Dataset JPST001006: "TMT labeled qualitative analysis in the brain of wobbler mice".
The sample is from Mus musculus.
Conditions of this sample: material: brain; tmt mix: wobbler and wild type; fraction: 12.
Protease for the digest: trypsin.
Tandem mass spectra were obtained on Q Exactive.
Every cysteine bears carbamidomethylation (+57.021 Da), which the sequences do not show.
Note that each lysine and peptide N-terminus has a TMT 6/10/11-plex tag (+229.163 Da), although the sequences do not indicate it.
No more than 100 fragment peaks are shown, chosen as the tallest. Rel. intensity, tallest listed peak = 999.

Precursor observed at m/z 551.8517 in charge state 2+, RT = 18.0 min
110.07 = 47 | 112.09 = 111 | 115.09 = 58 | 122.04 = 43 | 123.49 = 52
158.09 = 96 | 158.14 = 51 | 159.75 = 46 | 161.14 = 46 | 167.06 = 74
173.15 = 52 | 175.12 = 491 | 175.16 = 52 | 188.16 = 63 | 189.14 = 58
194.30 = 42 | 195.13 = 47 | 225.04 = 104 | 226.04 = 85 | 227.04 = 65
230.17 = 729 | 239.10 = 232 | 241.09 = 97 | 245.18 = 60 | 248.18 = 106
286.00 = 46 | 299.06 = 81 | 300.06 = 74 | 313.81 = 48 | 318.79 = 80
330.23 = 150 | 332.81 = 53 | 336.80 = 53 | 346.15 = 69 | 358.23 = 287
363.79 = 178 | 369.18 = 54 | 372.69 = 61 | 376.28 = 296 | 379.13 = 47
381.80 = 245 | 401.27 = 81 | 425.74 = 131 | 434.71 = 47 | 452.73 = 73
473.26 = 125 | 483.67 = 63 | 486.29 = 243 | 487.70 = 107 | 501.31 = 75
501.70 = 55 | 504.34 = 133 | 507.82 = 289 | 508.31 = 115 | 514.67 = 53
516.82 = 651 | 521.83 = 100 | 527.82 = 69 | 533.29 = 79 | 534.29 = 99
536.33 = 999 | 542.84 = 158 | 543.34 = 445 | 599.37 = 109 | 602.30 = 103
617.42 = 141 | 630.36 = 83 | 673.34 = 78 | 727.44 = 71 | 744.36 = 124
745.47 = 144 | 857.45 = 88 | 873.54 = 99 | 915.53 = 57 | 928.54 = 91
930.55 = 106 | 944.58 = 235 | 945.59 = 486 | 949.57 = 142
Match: QGALGAK
Confidence: favoured
Labelled peaks: 230.17 = intact tag, 543.34 = precursor-NH3++, 376.28 = y1, 358.23 = b1, 486.29 = b3, 542.84 = precursor-H2O++, 330.23 = a1, 745.47 = y6, 617.42 = y4, 504.34 = y3, 599.37 = b4, 727.44 = b6